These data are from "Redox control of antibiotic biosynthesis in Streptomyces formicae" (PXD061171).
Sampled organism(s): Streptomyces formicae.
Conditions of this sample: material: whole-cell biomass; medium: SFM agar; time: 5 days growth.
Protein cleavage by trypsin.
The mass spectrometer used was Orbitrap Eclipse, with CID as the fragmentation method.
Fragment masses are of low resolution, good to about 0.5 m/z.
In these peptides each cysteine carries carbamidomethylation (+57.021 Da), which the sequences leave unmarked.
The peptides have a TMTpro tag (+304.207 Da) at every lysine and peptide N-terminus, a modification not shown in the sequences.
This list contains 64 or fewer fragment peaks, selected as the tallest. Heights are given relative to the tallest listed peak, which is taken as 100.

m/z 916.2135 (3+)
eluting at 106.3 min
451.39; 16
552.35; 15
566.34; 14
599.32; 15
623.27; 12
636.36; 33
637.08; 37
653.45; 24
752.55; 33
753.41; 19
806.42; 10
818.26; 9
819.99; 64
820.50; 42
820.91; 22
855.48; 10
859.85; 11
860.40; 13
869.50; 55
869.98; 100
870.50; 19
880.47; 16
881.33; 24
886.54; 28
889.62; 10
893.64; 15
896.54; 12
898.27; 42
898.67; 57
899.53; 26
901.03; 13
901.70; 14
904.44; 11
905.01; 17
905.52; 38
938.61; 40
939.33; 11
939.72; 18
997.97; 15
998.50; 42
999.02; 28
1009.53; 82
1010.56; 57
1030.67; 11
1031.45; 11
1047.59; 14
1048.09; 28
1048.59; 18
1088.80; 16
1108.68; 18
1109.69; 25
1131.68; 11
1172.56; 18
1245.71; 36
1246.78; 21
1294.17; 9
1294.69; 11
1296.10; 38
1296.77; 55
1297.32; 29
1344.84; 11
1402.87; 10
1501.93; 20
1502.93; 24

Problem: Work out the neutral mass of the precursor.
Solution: Result 2745.619 Da; calc: (m/z − 1.00728) × 3.

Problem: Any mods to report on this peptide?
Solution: Nope.

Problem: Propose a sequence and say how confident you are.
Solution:
1. VAVETLITTGLVHVAGEVTTK - 99%

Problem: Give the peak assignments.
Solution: y1 at 451.39, y2 at 552.35, y3 at 653.45, y4 at 752.55, y5 at 881.33, y6 at 938.61, y7 at 1009.53, y8 at 1108.68, y9 at 1245.71, y10 at 1344.84, y20^2 at 1172.56, b7 at 1030.67, b8 at 1131.68, b11 at 1402.87, b12 at 1501.93, b13^2 at 819.99, b14^2 at 869.98, b15^2 at 905.52, b17^2 at 998.50, b18^2 at 1048.09, a6 at 889.62, b10-H2O^2 or y3-NH3 at 636.36, y4 13C at 753.41, y7 13C at 1010.56, y9 13C at 1246.78

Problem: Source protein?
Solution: S-adenosylmethionine synthase (metK, A0ABY3WMX8), residues 40 to 60.

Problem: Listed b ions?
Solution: b7, b8, b11, b12, b13, b14, b15, b17 and b18.

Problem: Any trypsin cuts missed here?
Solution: No.

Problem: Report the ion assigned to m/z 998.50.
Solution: m/z 998.50 represents b17^2, namely the first 17 residues (VAVETLITTGLVHVAGE), charge 2+.